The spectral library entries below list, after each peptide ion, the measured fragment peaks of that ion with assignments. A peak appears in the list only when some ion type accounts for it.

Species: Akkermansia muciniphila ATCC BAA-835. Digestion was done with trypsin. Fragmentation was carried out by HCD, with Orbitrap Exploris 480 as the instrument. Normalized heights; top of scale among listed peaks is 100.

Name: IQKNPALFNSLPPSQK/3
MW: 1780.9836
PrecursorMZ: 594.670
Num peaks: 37
101.071 6 Imm-Q
120.081 20 Imm-F
129.102 33 y1-H2O
130.086 4 y1-NH3
147.113 6 y1
169.097 4 PA internal
183.150 4 LP-CO internal
201.123 3 SL internal
211.143 3 LP internal
242.150 8 b2
262.118 4 FN internal
278.659 8 y5++
282.661 5 b5-NH3++
326.692 5 b6++
349.152 3 FNS internal
362.201 3 y3
383.233 3 b7++
410.201 4 PPSQ internal
459.257 17 y4
484.290 6 b4
538.300 7 y5-H2O
543.290 3 PALFN internal
548.302 4 b10-H2O++
556.309 100 y5
588.662 3 precursor-H2O+++
635.350 4 b6-NH3
652.382 8 b6
669.397 8 y6
754.408 4 b14++
756.424 11 y7
765.462 9 b7
818.431 3 b15++
853.446 4 y8-NH3
870.473 12 y8
1000.510 3 y9-NH3
1017.526 6 y9
1113.596 3 b10
Certainty: 0.99

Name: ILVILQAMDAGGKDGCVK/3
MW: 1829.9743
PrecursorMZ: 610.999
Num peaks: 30
101.071 19 Imm-Q
129.102 51 y1-H2O
147.113 16 y1
199.181 90 a2
227.175 100 b2
313.186 12 LQA internal
326.244 40 b3
355.235 9 ILQ internal
406.211 12 y4
417.712 8 y9++
439.329 10 b4
521.247 21 y5
540.741 8 y11++
576.260 21 y12++
631.284 17 y13-H2O++
631.782 36 y13-NH3++
640.287 20 y13++
649.342 20 y6
696.834 42 y14++
706.357 9 y7
753.374 21 y15++
763.378 29 y8
802.907 25 y16++
834.417 28 y9
949.441 39 y10
1080.486 37 y11
1151.520 54 y12
1262.549 11 y13-NH3
1279.585 16 y13
1392.660 9 y14
Certainty: 0.99

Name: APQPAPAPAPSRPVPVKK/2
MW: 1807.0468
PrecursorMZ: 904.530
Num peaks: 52
101.071 38 Imm-Q
129.102 6 y1-H2O
141.102 13 a2
147.113 3 y1
169.097 14 b2
226.119 21 PQ internal
240.134 4 APA internal
266.151 2 PAP internal
275.208 9 y2
279.145 9 b3-H2O
280.131 2 b3-NH3
297.156 23 b3
323.172 4 PQP internal
325.225 3 PVK internal
337.187 12 PAPA internal
377.181 3 b4-NH3
394.208 16 b4
437.251 13 a5
448.220 5 b5-NH3
465.246 42 b5
471.329 19 y4
562.300 3 b6
588.368 9 y11++
605.340 2 a7
633.336 13 b7
667.449 3 y6
672.412 38 y13++
707.933 6 y14++
756.457 100 y15++
767.429 6 b16++
801.427 5 b9
811.480 15 y16-H2O++
811.975 39 y16-NH3++
820.486 13 y16++
831.480 17 b17++
869.014 20 y17++
895.527 10 precursor-H2O++
896.017 13 precursor-NH3++
1007.639 13 y9
1078.675 2 y10
1141.610 3 b12
1175.727 44 y11
1246.770 6 y12
1309.733 3 a14
1326.784 2 y13-NH3
1337.731 14 b14
1343.817 94 y13
1414.858 9 y14
1494.873 2 y15-NH3
1511.906 51 y15
1533.864 4 b16
1639.974 5 y16
Certainty: 0.99